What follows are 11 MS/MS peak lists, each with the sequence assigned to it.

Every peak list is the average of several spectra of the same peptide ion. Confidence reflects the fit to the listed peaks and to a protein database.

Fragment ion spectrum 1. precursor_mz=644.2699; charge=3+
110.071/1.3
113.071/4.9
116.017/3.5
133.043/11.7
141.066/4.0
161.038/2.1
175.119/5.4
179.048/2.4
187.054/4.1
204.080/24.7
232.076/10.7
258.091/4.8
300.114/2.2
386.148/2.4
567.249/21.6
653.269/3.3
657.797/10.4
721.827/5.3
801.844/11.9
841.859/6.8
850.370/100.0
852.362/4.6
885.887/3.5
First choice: C(cam)APC(cam)QPRSSSFSC(cam)GSSR - 0.90
Modifications: carbamidomethylation on C1, carbamidomethylation on C4 and carbamidomethylation on C13 | Explained intensity: 90% | Taxon: Homo sapiens
Annotated peaks:
110.071/1.3 n/a
113.071/4.9 n/a
116.017/3.5 n/a
133.043/11.7 a1
141.066/4.0 n/a
161.038/2.1 n/a
175.119/5.4 y1
179.048/2.4 n/a
187.054/4.1 n/a
204.080/24.7 a2
232.076/10.7 b2
258.091/4.8 internal-PC(cam)
300.114/2.2 n/a
386.148/2.4 internal-PC(cam)Q
567.249/21.6 y15(3+)
653.269/3.3 y6
657.797/10.4 y12(2+)
721.827/5.3 y13(2+)
801.844/11.9 y14(2+)
841.859/6.8 y15-NH3(2+)
850.370/100.0 y15(2+)
852.362/4.6 b7-H2O
885.887/3.5 y16(2+)

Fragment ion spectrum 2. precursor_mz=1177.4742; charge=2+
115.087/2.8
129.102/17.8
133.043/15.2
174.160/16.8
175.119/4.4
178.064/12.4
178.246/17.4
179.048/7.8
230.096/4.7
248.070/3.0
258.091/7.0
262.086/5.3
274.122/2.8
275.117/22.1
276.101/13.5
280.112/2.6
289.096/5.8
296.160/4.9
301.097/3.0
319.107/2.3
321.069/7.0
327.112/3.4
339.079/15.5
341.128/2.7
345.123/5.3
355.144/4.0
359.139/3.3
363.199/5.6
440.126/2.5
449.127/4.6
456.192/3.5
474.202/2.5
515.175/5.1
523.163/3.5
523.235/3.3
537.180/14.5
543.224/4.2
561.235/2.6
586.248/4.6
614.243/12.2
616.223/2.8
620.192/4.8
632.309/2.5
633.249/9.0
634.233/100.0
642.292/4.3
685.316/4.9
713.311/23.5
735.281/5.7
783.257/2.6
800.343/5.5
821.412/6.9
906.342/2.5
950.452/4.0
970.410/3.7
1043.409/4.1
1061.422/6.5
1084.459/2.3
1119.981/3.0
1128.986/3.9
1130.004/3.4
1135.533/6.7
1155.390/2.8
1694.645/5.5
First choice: VEGTC(cam)LPPC(cam)C(cam)VVSC(cam)TPPTC(cam)C(cam) - 0.90
Modifications: carbamidomethylation on C5, carbamidomethylation on C9, carbamidomethylation on C10, carbamidomethylation on C14, carbamidomethylation on C19 and carbamidomethylation on C20 | Explained intensity: 49% | Taxon: Homo sapiens
Annotated peaks:
115.087/2.8 n/a
129.102/17.8 n/a
133.043/15.2 imm C(cam)
174.160/16.8 n/a
175.119/4.4 n/a
178.064/12.4 n/a
178.246/17.4 n/a
179.048/7.8 y1
230.096/4.7 n/a
248.070/3.0 n/a
258.091/7.0 n/a
262.086/5.3 n/a
274.122/2.8 n/a
275.117/22.1 n/a
276.101/13.5 n/a
280.112/2.6 n/a
289.096/5.8 n/a
296.160/4.9 internal-TPP
301.097/3.0 internal-GTC(cam)-H2O
319.107/2.3 internal-GTC(cam)
321.069/7.0 y2-H2O
327.112/3.4 n/a
339.079/15.5 y2
341.128/2.7 internal-C(cam)TP-H2O
345.123/5.3 n/a
355.144/4.0 internal-PPC(cam)
359.139/3.3 internal-C(cam)TP
363.199/5.6 n/a
440.126/2.5 y3
449.127/4.6 n/a
456.192/3.5 internal-C(cam)TPP
474.202/2.5 n/a
515.175/5.1 internal-PPC(cam)C(cam)
523.163/3.5 n/a
523.235/3.3 n/a
537.180/14.5 y4
543.224/4.2 n/a
561.235/2.6 n/a
586.248/4.6 n/a
614.243/12.2 internal-PPC(cam)C(cam)V
616.223/2.8 y5-H2O
620.192/4.8 n/a
632.309/2.5 n/a
633.249/9.0 n/a
634.233/100.0 y5
642.292/4.3 b6-H2O
685.316/4.9 n/a
713.311/23.5 internal-PPC(cam)C(cam)VV
735.281/5.7 y6
783.257/2.6 n/a
800.343/5.5 n/a
821.412/6.9 n/a
906.342/2.5 n/a
950.452/4.0 n/a
970.410/3.7 n/a
1043.409/4.1 n/a
1061.422/6.5 n/a
1084.459/2.3 n/a
1119.981/3.0 n/a
1128.986/3.9 n/a
1130.004/3.4 n/a
1135.533/6.7 n/a
1155.390/2.8 n/a
1694.645/5.5 y14

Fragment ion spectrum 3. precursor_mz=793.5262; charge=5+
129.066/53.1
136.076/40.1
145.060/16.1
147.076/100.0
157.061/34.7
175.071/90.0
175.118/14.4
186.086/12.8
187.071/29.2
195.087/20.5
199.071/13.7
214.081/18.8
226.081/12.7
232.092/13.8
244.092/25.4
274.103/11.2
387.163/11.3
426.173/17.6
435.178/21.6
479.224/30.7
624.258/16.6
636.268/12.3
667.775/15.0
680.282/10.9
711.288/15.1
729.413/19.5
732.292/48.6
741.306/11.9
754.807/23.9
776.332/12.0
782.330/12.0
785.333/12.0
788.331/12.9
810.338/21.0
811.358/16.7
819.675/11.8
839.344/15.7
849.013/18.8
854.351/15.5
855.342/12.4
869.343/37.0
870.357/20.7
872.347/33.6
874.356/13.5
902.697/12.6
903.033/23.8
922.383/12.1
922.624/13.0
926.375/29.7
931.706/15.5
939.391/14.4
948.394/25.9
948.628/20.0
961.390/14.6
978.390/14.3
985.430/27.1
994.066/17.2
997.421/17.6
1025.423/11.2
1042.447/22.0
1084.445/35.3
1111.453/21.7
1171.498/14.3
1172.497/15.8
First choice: SSSSGQHGSGLGESSGFGHHESSSGQSSSYSQHGSGSGHSSG - 0.90
Modifications: none | Explained intensity: 63% | Taxon: Homo sapiens
Annotated peaks:
129.066/53.1 n/a
136.076/40.1 imm Y
145.060/16.1 y2-H2O
147.076/100.0 a2
157.061/34.7 b2-H2O
175.071/90.0 b2
175.118/14.4 n/a
186.086/12.8 internal-GQ
187.071/29.2 internal-GE
195.087/20.5 internal-HG
199.071/13.7 n/a
214.081/18.8 n/a
226.081/12.7 n/a
232.092/13.8 y3-H2O
244.092/25.4 b3-H2O
274.103/11.2 internal-GES
387.163/11.3 y4
426.173/17.6 y5-H2O
435.178/21.6 y10(2+)
479.224/30.7 n/a
624.258/16.6 y13(2+)
636.268/12.3 n/a
667.775/15.0 y14(2+)
680.282/10.9 n/a
711.288/15.1 y15(2+)
729.413/19.5 n/a
732.292/48.6 y9
741.306/11.9 y39(5+)
754.807/23.9 y16(2+)
776.332/12.0 n/a
782.330/12.0 n/a
785.333/12.0 n/a
788.331/12.9 n/a
810.338/21.0 n/a
811.358/16.7 n/a
819.675/11.8 n/a
839.344/15.7 n/a
849.013/18.8 n/a
854.351/15.5 b10-H2O
855.342/12.4 b10-H2O isotope
869.343/37.0 y10
870.357/20.7 y10 isotope
872.347/33.6 b10
874.356/13.5 n/a
902.697/12.6 y28(3+)
903.033/23.8 y28(3+) isotope
922.383/12.1 n/a
922.624/13.0 n/a
926.375/29.7 n/a
931.706/15.5 y29(3+)
939.391/14.4 n/a
948.394/25.9 n/a
948.628/20.0 n/a
961.390/14.6 n/a
978.390/14.3 n/a
985.430/27.1 b11
994.066/17.2 n/a
997.421/17.6 y11
1025.423/11.2 b12-NH3
1042.447/22.0 b12
1084.445/35.3 y12
1111.453/21.7 n/a
1171.498/14.3 b13
1172.497/15.8 b13 isotope

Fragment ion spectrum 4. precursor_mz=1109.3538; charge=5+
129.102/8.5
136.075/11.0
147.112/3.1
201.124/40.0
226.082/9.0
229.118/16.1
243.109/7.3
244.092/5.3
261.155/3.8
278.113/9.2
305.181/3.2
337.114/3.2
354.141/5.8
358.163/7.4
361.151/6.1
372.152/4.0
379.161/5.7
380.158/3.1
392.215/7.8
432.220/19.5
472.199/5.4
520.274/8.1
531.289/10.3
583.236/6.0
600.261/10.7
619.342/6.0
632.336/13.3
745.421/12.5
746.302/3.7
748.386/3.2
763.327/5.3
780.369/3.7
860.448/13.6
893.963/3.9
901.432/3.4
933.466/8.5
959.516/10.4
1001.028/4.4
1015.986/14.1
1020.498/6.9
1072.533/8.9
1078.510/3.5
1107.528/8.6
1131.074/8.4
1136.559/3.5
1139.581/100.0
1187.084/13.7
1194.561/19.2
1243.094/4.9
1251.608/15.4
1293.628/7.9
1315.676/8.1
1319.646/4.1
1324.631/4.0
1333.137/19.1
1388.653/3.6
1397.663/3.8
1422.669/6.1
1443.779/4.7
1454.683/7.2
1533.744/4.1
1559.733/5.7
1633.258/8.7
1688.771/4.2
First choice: ANNDLENKIQDWYDKKGPAAIQKNYSPYYNTIDDLKDQIVDLTVGNNK - 0.90
Modifications: none | Explained intensity: 57% | Taxon: Homo sapiens
Annotated peaks:
129.102/8.5 y1-H2O
136.075/11.0 imm Y
147.112/3.1 y1
201.124/40.0 internal-TV
226.082/9.0 internal-EN-H2O
229.118/16.1 internal-DL
243.109/7.3 n/a
244.092/5.3 internal-EN
261.155/3.8 y2
278.113/9.2 internal-NY
305.181/3.2 n/a
337.114/3.2 n/a
354.141/5.8 n/a
358.163/7.4 internal-DLE
361.151/6.1 internal-YNT-H2O
372.152/4.0 n/a
379.161/5.7 internal-YNT
380.158/3.1 internal-YNT isotope
392.215/7.8 n/a
432.220/19.5 y4
472.199/5.4 internal-NDLE
520.274/8.1 n/a
531.289/10.3 y5
583.236/6.0 n/a
600.261/10.7 n/a
619.342/6.0 n/a
632.336/13.3 y6
745.421/12.5 y7
746.302/3.7 n/a
748.386/3.2 n/a
763.327/5.3 n/a
780.369/3.7 n/a
860.448/13.6 y8
893.963/3.9 y16(2+)
901.432/3.4 n/a
933.466/8.5 n/a
959.516/10.4 y9
1001.028/4.4 y18(2+)
1015.986/14.1 n/a
1020.498/6.9 n/a
1072.533/8.9 n/a
1078.510/3.5 n/a
1107.528/8.6 n/a
1131.074/8.4 y20-NH3(2+)
1136.559/3.5 b20(2+)
1139.581/100.0 y20(2+)
1187.084/13.7 n/a
1194.561/19.2 n/a
1243.094/4.9 n/a
1251.608/15.4 n/a
1293.628/7.9 n/a
1315.676/8.1 y12
1319.646/4.1 n/a
1324.631/4.0 n/a
1333.137/19.1 n/a
1388.653/3.6 n/a
1397.663/3.8 n/a
1422.669/6.1 n/a
1443.779/4.7 y13
1454.683/7.2 n/a
1533.744/4.1 n/a
1559.733/5.7 n/a
1633.258/8.7 n/a
1688.771/4.2 n/a

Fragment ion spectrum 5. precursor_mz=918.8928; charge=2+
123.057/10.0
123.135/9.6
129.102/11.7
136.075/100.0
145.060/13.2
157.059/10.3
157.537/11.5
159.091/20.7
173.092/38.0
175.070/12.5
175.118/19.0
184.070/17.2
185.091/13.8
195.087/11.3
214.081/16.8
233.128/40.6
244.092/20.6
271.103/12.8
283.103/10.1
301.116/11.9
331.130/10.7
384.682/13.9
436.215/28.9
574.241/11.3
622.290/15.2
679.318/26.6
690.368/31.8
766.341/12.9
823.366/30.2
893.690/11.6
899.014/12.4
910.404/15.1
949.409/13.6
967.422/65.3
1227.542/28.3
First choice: QSSSYGPYGSGSGWSSSR - 0.99
Modifications: none | Explained intensity: 56% | Taxon: Homo sapiens
Annotated peaks:
123.057/10.0 n/a
123.135/9.6 n/a
129.102/11.7 n/a
136.075/100.0 imm Y
145.060/13.2 internal-GS
157.059/10.3 internal-SS-H2O
157.537/11.5 n/a
159.091/20.7 imm W
173.092/38.0 n/a
175.070/12.5 internal-SS
175.118/19.0 y1
184.070/17.2 n/a
185.091/13.8 n/a
195.087/11.3 n/a
214.081/16.8 n/a
233.128/40.6 n/a
244.092/20.6 n/a
271.103/12.8 n/a
283.103/10.1 n/a
301.116/11.9 n/a
331.130/10.7 n/a
384.682/13.9 n/a
436.215/28.9 y4
574.241/11.3 n/a
622.290/15.2 y5
679.318/26.6 y6
690.368/31.8 n/a
766.341/12.9 y7
823.366/30.2 y8
893.690/11.6 n/a
899.014/12.4 n/a
910.404/15.1 y9
949.409/13.6 y10-H2O
967.422/65.3 y10
1227.542/28.3 y12

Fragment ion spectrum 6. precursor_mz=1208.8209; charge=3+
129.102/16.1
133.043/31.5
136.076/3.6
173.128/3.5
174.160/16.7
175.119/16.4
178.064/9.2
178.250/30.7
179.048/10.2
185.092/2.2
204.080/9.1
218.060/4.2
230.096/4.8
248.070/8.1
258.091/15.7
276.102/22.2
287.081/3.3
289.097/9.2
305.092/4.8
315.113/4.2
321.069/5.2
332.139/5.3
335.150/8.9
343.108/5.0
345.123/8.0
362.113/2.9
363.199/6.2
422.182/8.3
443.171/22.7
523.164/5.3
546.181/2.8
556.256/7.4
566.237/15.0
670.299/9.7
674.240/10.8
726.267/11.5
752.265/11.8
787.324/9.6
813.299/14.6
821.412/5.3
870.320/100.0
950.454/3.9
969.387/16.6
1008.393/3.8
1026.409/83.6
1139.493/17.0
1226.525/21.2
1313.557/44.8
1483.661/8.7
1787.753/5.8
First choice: C(cam)APC(cam)GQLNTTC(cam)GGGSC(cam)GVGSC(cam)GISSLGVGSC(cam)GSSC(cam)R - 0.90
Modifications: carbamidomethylation on C1, carbamidomethylation on C4, carbamidomethylation on C11, carbamidomethylation on C16, carbamidomethylation on C21, carbamidomethylation on C31 and carbamidomethylation on C35 | Explained intensity: 75% | Taxon: Homo sapiens
Annotated peaks:
129.102/16.1 n/a
133.043/31.5 a1
136.076/3.6 n/a
173.128/3.5 n/a
174.160/16.7 n/a
175.119/16.4 y1
178.064/9.2 n/a
178.250/30.7 n/a
179.048/10.2 n/a
185.092/2.2 n/a
204.080/9.1 a2
218.060/4.2 internal-C(cam)G
230.096/4.8 internal-PC(cam)-CO
248.070/8.1 internal-SC(cam)
258.091/15.7 internal-PC(cam)
276.102/22.2 n/a
287.081/3.3 internal-GSC(cam)-H2O
289.097/9.2 n/a
305.092/4.8 internal-GSC(cam)
315.113/4.2 internal-PC(cam)G
321.069/5.2 n/a
332.139/5.3 n/a
335.150/8.9 y2
343.108/5.0 n/a
345.123/8.0 n/a
362.113/2.9 internal-GGSC(cam)
363.199/6.2 n/a
422.182/8.3 y3
443.171/22.7 internal-PC(cam)GQ
523.164/5.3 n/a
546.181/2.8 b5
556.256/7.4 internal-PC(cam)GQL
566.237/15.0 y5
670.299/9.7 internal-PC(cam)GQLN
674.240/10.8 b6
726.267/11.5 y6
752.265/11.8 n/a
787.324/9.6 b7
813.299/14.6 y7
821.412/5.3 n/a
870.320/100.0 y8
950.454/3.9 n/a
969.387/16.6 y9
1008.393/3.8 y10-H2O
1026.409/83.6 y10
1139.493/17.0 y11
1226.525/21.2 y12
1313.557/44.8 y13
1483.661/8.7 y15
1787.753/5.8 y18

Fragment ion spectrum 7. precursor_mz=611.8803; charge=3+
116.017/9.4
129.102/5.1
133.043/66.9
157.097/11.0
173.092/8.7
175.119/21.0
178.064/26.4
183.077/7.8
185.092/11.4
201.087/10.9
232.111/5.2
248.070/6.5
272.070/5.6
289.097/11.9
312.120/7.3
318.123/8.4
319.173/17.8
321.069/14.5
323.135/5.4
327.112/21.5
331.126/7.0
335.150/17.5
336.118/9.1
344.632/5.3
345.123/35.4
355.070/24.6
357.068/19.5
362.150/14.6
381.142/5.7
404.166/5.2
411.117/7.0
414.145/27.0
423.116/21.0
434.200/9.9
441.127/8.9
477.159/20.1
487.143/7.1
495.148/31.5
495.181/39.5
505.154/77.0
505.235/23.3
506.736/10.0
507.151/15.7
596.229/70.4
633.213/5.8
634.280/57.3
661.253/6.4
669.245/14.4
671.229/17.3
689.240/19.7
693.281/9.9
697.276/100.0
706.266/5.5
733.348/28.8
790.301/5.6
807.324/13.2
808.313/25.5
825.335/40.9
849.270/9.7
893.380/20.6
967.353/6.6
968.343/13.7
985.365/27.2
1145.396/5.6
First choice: PSC(cam)C(cam)PSC(cam)C(cam)QTTC(cam)C(cam)R - 0.99
Modifications: carbamidomethylation on C3, carbamidomethylation on C4, carbamidomethylation on C7, carbamidomethylation on C8, carbamidomethylation on C12 and carbamidomethylation on C13 | Explained intensity: 60% | Taxon: Homo sapiens
Annotated peaks:
116.017/9.4 n/a
129.102/5.1 n/a
133.043/66.9 imm C(cam)
157.097/11.0 a2
173.092/8.7 n/a
175.119/21.0 y1
178.064/26.4 n/a
183.077/7.8 n/a
185.092/11.4 b2
201.087/10.9 n/a
232.111/5.2 n/a
248.070/6.5 internal-SC(cam)
272.070/5.6 n/a
289.097/11.9 internal-C(cam)Q
312.120/7.3 n/a
318.123/8.4 y2-NH3
319.173/17.8 n/a
321.069/14.5 internal-C(cam)C(cam)
323.135/5.4 n/a
327.112/21.5 b3-H2O
331.126/7.0 n/a
335.150/17.5 y2
336.118/9.1 n/a
344.632/5.3 n/a
345.123/35.4 b3
355.070/24.6 n/a
357.068/19.5 n/a
362.150/14.6 n/a
381.142/5.7 n/a
404.166/5.2 y6-H2O(2+)
411.117/7.0 n/a
414.145/27.0 n/a
423.116/21.0 n/a
434.200/9.9 n/a
441.127/8.9 n/a
477.159/20.1 a4
487.143/7.1 b4-H2O
495.148/31.5 n/a
495.181/39.5 y3
505.154/77.0 b4
505.235/23.3 n/a
506.736/10.0 n/a
507.151/15.7 n/a
596.229/70.4 y4
633.213/5.8 internal-PSC(cam)C(cam)Q
634.280/57.3 n/a
661.253/6.4 a6
669.245/14.4 n/a
671.229/17.3 b6-H2O
689.240/19.7 b6
693.281/9.9 n/a
697.276/100.0 y5
706.266/5.5 n/a
733.348/28.8 n/a
790.301/5.6 n/a
807.324/13.2 y6-H2O
808.313/25.5 y6-NH3
825.335/40.9 y6
849.270/9.7 b7
893.380/20.6 n/a
967.353/6.6 y7-H2O
968.343/13.7 y7-NH3
985.365/27.2 y7
1145.396/5.6 y8

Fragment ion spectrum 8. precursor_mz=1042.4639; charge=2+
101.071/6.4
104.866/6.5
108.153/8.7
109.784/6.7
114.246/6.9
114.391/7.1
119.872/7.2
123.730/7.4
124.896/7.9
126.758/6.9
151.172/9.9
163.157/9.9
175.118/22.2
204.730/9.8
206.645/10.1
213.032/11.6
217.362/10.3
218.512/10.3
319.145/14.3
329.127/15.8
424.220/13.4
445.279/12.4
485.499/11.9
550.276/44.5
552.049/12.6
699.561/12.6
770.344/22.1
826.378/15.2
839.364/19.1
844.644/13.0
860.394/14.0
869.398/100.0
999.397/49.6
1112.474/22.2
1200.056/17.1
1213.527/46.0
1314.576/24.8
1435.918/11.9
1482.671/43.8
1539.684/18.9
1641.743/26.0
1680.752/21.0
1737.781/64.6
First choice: C(cam)SVPTGPATTIC(cam)SSDKSC(cam)R - 0.99
Modifications: carbamidomethylation on C1, carbamidomethylation on C12 and carbamidomethylation on C18 | Explained intensity: 64%
Annotated peaks:
101.071/6.4 n/a
104.866/6.5 n/a
108.153/8.7 n/a
109.784/6.7 n/a
114.246/6.9 n/a
114.391/7.1 n/a
119.872/7.2 n/a
123.730/7.4 n/a
124.896/7.9 n/a
126.758/6.9 n/a
151.172/9.9 n/a
163.157/9.9 n/a
175.118/22.2 y1
204.730/9.8 n/a
206.645/10.1 n/a
213.032/11.6 n/a
217.362/10.3 n/a
218.512/10.3 n/a
319.145/14.3 a3
329.127/15.8 b3-H2O
424.220/13.4 internal-PTGPA
445.279/12.4 n/a
485.499/11.9 n/a
550.276/44.5 y4
552.049/12.6 n/a
699.561/12.6 n/a
770.344/22.1 b8
826.378/15.2 n/a
839.364/19.1 y7
844.644/13.0 n/a
860.394/14.0 y16-H2O(2+)
869.398/100.0 y16(2+)
999.397/49.6 y8
1112.474/22.2 y9
1200.056/17.1 n/a
1213.527/46.0 y10
1314.576/24.8 y11
1435.918/11.9 n/a
1482.671/43.8 y13
1539.684/18.9 y14
1641.743/26.0 n/a
1680.752/21.0 n/a
1737.781/64.6 y16

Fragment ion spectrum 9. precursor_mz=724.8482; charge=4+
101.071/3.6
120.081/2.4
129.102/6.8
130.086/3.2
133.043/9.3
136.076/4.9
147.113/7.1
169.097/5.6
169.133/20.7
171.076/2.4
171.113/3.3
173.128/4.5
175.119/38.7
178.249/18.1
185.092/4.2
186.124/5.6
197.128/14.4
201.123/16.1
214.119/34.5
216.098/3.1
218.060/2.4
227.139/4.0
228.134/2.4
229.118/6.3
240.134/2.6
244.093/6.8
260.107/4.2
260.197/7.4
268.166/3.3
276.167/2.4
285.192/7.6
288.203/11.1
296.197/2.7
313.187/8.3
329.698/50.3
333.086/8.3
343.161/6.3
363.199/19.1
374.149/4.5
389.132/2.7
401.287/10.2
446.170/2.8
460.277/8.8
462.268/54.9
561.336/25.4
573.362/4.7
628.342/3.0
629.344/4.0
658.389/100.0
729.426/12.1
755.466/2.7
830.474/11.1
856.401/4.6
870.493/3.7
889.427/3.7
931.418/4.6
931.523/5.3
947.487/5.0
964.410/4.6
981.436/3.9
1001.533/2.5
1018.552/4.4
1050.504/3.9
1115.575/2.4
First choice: NVC(cam)VSSSRGGVVC(cam)GDLC(cam)ASTTAPVVSTR - 0.90
Modifications: carbamidomethylation on C3, carbamidomethylation on C13 and carbamidomethylation on C17 | Explained intensity: 72% | Taxon: Homo sapiens
Annotated peaks:
101.071/3.6 n/a
120.081/2.4 n/a
129.102/6.8 n/a
130.086/3.2 n/a
133.043/9.3 imm C(cam)
136.076/4.9 n/a
147.113/7.1 n/a
169.097/5.6 internal-AP
169.133/20.7 internal-PV-CO
171.076/2.4 n/a
171.113/3.3 n/a
173.128/4.5 n/a
175.119/38.7 y1
178.249/18.1 n/a
185.092/4.2 n/a
186.124/5.6 a2
197.128/14.4 internal-PV
201.123/16.1 internal-DL-CO
214.119/34.5 b2
216.098/3.1 n/a
218.060/2.4 internal-C(cam)G
227.139/4.0 n/a
228.134/2.4 n/a
229.118/6.3 internal-DL
240.134/2.6 n/a
244.093/6.8 n/a
260.107/4.2 internal-VC(cam)
260.197/7.4 n/a
268.166/3.3 internal-APV
276.167/2.4 y2
285.192/7.6 n/a
288.203/11.1 n/a
296.197/2.7 internal-PVV
313.187/8.3 internal-GGVV
329.698/50.3 y6(2+)
333.086/8.3 internal-C(cam)GD
343.161/6.3 n/a
363.199/19.1 y3
374.149/4.5 b3
389.132/2.7 n/a
401.287/10.2 n/a
446.170/2.8 internal-C(cam)GDL
460.277/8.8 n/a
462.268/54.9 y4
561.336/25.4 y5
573.362/4.7 n/a
628.342/3.0 n/a
629.344/4.0 n/a
658.389/100.0 y6
729.426/12.1 y7
755.466/2.7 n/a
830.474/11.1 y8
856.401/4.6 n/a
870.493/3.7 n/a
889.427/3.7 n/a
931.418/4.6 n/a
931.523/5.3 y9
947.487/5.0 n/a
964.410/4.6 n/a
981.436/3.9 n/a
1001.533/2.5 y10-NH3
1018.552/4.4 y10
1050.504/3.9 n/a
1115.575/2.4 n/a

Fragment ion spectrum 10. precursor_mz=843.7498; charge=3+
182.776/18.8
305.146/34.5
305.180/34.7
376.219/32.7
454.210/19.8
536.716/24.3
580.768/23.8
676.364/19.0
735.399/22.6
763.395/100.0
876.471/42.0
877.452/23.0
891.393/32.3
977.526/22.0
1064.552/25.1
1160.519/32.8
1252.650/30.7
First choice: MSGDLSSNVTVSVTSSTISSNVASKA - 0.90
Modifications: none | Explained intensity: 69% | Taxon: Homo sapiens
Annotated peaks:
182.776/18.8 n/a
305.146/34.5 n/a
305.180/34.7 y3
376.219/32.7 y4
454.210/19.8 n/a
536.716/24.3 n/a
580.768/23.8 n/a
676.364/19.0 y7
735.399/22.6 n/a
763.395/100.0 y8
876.471/42.0 y9
877.452/23.0 n/a
891.393/32.3 b9
977.526/22.0 y10
1064.552/25.1 y11
1160.519/32.8 b12-H2O
1252.650/30.7 y13

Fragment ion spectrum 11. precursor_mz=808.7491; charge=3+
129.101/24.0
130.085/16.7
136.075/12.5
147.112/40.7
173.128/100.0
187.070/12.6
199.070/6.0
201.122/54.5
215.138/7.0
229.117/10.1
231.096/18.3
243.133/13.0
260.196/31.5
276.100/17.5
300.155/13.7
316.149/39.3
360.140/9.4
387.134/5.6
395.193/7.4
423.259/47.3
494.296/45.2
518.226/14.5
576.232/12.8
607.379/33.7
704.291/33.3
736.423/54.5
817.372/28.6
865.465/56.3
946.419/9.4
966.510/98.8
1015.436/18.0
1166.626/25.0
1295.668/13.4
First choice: C(cam)RTDLEIQLETLSEELAYLK - 0.90
Modifications: carbamidomethylation on C1 | Explained intensity: 65% | Taxon: Homo sapiens
Annotated peaks:
129.101/24.0 y1-H2O
130.085/16.7 y1-NH3
136.075/12.5 imm Y
147.112/40.7 y1
173.128/100.0 internal-LS-CO
187.070/12.6 n/a
199.070/6.0 n/a
201.122/54.5 internal-LS
215.138/7.0 internal-TL
229.117/10.1 internal-DL
231.096/18.3 internal-ET
243.133/13.0 internal-LE
260.196/31.5 y2
276.100/17.5 n/a
300.155/13.7 n/a
316.149/39.3 n/a
360.140/9.4 n/a
387.134/5.6 n/a
395.193/7.4 n/a
423.259/47.3 y3
494.296/45.2 y4
518.226/14.5 n/a
576.232/12.8 n/a
607.379/33.7 y5
704.291/33.3 n/a
736.423/54.5 y6
817.372/28.6 n/a
865.465/56.3 y7
946.419/9.4 n/a
966.510/98.8 n/a
1015.436/18.0 n/a
1166.626/25.0 y10
1295.668/13.4 y11

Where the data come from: Sample: Homo sapiens. These are HCD spectra.